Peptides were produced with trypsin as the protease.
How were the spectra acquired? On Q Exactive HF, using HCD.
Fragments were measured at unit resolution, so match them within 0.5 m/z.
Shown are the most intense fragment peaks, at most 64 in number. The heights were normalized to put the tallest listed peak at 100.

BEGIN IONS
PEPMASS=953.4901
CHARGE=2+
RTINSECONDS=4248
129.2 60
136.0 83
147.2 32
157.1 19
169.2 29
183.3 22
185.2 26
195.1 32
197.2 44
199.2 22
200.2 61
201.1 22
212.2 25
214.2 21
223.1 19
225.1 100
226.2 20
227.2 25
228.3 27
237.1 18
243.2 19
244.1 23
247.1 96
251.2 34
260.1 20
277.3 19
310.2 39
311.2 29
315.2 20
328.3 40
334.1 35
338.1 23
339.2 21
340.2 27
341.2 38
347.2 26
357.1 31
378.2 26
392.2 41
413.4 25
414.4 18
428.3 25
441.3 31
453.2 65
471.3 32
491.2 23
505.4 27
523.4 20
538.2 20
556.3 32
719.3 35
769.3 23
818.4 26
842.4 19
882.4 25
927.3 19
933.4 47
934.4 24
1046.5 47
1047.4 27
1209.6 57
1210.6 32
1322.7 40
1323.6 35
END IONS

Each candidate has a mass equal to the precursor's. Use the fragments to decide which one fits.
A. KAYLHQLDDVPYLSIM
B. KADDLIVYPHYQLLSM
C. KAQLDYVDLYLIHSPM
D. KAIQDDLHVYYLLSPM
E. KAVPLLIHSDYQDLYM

C; KAQLDYVDLYLIHSPM. Ion types: b and y; matched: 1 for A, 3 for B, 14 for C, 5 for D and 2 for E.

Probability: 99%
Annotation: [(136.0, "Y immonium"), (200.2, "b2"), (247.1, "y2"), (310.2, "b3-18"), (328.3, "b3"), (334.1, "y3"), (441.3, "b4"), (471.3, "y4"), (538.2, "b5-18"), (556.3, "b5"), (719.3, "b6"), (818.4, "b7"), (842.4, "y7-18"), (933.4, "b8"), (934.4, "b8 M+1"), (1046.5, "b9"), (1047.4, "b9 M+1"), (1209.6, "b10"), (1210.6, "b10 M+1"), (1322.7, "b11"), (1323.6, "b11 M+1")]